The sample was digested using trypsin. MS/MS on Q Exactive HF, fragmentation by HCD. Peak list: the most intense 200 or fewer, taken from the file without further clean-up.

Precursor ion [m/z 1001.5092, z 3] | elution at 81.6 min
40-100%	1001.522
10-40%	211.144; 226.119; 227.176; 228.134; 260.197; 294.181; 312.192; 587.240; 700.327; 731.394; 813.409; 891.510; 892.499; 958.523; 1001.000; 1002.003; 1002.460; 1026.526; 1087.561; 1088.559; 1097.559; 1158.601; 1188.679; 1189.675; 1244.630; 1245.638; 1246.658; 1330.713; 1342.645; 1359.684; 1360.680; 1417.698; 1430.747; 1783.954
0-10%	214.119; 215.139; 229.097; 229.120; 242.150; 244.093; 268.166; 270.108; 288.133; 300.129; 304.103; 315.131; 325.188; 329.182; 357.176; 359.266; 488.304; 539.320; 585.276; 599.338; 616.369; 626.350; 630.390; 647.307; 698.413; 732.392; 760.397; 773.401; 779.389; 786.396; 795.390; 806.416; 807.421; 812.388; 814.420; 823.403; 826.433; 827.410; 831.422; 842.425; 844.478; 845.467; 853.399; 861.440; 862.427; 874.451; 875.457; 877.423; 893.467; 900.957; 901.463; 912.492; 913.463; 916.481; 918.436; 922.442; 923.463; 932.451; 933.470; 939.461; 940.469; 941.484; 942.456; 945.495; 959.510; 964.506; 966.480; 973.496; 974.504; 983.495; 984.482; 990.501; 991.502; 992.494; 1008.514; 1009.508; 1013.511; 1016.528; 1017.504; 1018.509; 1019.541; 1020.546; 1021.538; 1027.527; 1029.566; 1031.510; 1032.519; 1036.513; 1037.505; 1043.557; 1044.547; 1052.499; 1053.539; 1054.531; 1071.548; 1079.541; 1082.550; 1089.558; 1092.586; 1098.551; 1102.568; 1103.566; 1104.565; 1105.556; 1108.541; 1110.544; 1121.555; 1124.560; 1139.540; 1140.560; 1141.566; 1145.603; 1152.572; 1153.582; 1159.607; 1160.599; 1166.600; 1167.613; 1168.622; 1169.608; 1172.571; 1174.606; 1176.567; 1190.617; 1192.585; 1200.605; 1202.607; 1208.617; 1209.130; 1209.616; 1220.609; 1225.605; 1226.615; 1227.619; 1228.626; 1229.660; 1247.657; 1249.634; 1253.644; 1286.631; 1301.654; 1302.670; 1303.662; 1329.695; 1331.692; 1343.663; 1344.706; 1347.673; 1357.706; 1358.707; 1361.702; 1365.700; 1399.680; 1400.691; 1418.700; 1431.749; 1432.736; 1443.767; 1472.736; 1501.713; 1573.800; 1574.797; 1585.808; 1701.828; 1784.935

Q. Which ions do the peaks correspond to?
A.
m/z 300.13: y(3) +HGS
m/z 587.24: y(6) +GTE
m/z 700.33: y(7) +L
m/z 813.41: y(8) +L
m/z 912.49: y(9) +V
m/z 1026.53: y(10) +N
m/z 1097.56: y(11) +A
m/z 1244.63: y(12) +F
m/z 1357.71: y(13) +I
m/z 1585.81: y(15) +PM
m/z 875.46: b(8)
m/z 990.50: b(9) +D
m/z 1103.57: b(10) +I
m/z 1174.61: b(11) +A
m/z 1302.67: b(12) +Q
m/z 1417.70: b(13) +D
m/z 823.40: b(15)(2+) +PM
m/z 1208.62: b(22)(2+)
m/z 795.39: y(8)-H2O
m/z 1008.51: y(10)-H2O
m/z 1009.51: y(10)-NH3
m/z 1079.54: y(11)-H2O
m/z 1226.62: y(12)-H2O
m/z 1227.62: y(12)-NH3
m/z 1399.68: b(13)-H2O
m/z 1400.69: b(13)-NH3
m/z 1228.63: b(23)-NH3(2+)
m/z 315.13: int AQD
m/z 991.50: b(9) 13C
m/z 1027.53: y(10) 13C
m/z 1104.57: b(10) 13C
m/z 1245.64: y(12) 13C
m/z 1303.66: b(12) 13C
m/z 1358.71: y(13) 13C
m/z 1418.70: b(13) 13C

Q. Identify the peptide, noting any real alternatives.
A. TKIGDFNVDIAQDPMIFANVLLGTEHGS
How sure: fairly high